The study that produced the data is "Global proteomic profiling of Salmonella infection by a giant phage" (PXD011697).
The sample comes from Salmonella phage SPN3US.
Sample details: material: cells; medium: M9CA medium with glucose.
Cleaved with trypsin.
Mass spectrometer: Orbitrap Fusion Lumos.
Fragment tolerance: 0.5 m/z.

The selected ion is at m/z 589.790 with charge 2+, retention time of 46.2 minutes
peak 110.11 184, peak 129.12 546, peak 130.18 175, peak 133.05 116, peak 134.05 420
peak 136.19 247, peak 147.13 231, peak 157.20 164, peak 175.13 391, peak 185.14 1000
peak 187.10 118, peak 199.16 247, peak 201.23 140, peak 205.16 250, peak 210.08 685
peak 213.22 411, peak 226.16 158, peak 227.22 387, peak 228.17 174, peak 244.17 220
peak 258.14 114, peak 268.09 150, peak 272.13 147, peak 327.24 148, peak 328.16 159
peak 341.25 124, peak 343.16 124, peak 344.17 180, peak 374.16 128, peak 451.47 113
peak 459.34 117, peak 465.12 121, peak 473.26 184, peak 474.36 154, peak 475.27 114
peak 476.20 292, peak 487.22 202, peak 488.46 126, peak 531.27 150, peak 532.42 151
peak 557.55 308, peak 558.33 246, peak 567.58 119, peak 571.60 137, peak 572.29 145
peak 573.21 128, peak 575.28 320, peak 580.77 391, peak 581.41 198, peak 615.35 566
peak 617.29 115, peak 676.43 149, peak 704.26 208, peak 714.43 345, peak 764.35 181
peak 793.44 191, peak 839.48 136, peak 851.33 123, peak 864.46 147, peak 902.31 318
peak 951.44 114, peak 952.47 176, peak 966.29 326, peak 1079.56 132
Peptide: VLDM[Oxidation]EVSVDR
Chance of being right: 0.99
Calculated monoisotopic mass: 1177.5649 Da; Bonds covered: 7 of 9; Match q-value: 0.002; Order taken from the database: S7-D9
Ions assigned: 175.13: y1, 476.20: y4, 575.28: y5, 704.26: y6, 851.33: y7, 966.29: y8, 1079.56: y9, 213.22: b2, 328.16: b3, 272.13: y2-H2O, 185.14: a2, 580.77: parent-H2O²⁺